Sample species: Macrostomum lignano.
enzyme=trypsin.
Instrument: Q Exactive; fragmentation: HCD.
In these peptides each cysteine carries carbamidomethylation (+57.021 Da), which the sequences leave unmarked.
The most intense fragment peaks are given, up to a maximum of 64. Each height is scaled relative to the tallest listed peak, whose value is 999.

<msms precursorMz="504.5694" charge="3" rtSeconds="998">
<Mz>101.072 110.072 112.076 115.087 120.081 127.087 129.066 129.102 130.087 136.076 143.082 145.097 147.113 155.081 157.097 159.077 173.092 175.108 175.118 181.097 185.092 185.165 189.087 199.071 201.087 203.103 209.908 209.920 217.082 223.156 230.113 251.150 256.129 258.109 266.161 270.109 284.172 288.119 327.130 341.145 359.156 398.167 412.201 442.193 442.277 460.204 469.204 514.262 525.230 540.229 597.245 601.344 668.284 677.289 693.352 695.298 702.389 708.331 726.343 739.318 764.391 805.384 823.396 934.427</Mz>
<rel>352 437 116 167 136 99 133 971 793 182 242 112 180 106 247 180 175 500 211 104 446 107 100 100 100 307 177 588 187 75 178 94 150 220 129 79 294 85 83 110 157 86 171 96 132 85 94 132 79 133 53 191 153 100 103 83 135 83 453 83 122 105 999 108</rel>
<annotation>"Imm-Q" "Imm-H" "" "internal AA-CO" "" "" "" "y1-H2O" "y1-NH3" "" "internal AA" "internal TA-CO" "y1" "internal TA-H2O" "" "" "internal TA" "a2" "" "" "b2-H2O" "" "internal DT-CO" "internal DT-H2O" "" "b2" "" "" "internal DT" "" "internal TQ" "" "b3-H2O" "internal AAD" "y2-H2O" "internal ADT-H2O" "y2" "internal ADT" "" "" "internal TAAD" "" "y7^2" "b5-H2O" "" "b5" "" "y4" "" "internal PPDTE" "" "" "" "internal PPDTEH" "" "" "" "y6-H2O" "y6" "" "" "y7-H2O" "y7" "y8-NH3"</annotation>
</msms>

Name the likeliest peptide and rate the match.
TTAADTQPPDTEHK
Confidence in the match: firm
Other candidates: none found